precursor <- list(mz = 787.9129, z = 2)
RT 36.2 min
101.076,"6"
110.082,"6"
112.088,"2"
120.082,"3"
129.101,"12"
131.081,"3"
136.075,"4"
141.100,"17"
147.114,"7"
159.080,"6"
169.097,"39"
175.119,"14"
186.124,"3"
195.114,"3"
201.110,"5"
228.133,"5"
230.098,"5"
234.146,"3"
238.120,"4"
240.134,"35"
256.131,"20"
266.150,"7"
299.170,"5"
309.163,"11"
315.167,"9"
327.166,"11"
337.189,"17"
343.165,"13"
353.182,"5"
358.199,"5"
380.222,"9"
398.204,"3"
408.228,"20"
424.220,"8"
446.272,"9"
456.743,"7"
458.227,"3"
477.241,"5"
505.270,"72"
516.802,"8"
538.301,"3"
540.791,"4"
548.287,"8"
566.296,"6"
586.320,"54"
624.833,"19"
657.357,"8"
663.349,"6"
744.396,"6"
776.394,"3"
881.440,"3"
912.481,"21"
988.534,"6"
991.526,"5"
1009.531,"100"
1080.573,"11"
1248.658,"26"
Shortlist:
1. SAPAPAAPPASAPPSASK: 0.99
Formula: C69H111N19O23 | Theoretical neutral mass: 1573.8100 Da | Intensity explained: 77% | Cleavages seen: 11 of 17 | Protein match: Eukaryotic translation initiation factor 3 subunit A (EIF3A, A0A8V0XE72) | Taxon: Gallus gallus | Precursor neutral mass: 1573.811 Da
Interpreted peaks:
m/z 1009.53: y11
m/z 505.27: y11++
m/z 586.32: y6
m/z 169.10: internal-AP
m/z 240.13: internal-APA
m/z 1248.66: y14
m/z 912.48: y10
m/z 256.13: b3
m/z 408.23: internal-PAPAA
m/z 624.83: y14++
m/z 337.19: internal-APAP
m/z 1080.57: y12
m/z 327.17: b4
m/z 424.22: b5
m/z 548.29: b7-H2O
m/z 657.36: y7
m/z 147.11: y1
m/z 456.74: y10++
m/z 266.15: internal-PAP
m/z 566.30: b7
m/z 744.40: y8
m/z 663.35: b8
m/z 353.18: internal-PPAS
m/z 228.13: a3
m/z 991.53: y11-H2O
m/z 477.24: b6-H2O
m/z 299.17: a4
m/z 238.12: b3-H2O
m/z 540.79: y12++
m/z 234.15: y2
m/z 538.30: a7
m/z 131.08: a2
m/z 195.11: internal-PP

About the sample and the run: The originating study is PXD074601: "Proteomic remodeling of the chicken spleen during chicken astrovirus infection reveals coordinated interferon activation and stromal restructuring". Taxonomy: Gallus gallus. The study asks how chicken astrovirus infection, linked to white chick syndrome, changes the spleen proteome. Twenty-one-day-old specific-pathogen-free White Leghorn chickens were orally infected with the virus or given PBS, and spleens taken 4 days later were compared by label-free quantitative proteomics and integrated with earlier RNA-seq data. Experimental condition: strain: specific-pathogen-free White Leghorn; material: spleen; time: 4 days post-infection. Digestion: trypsin. Source instrument: Q Exactive.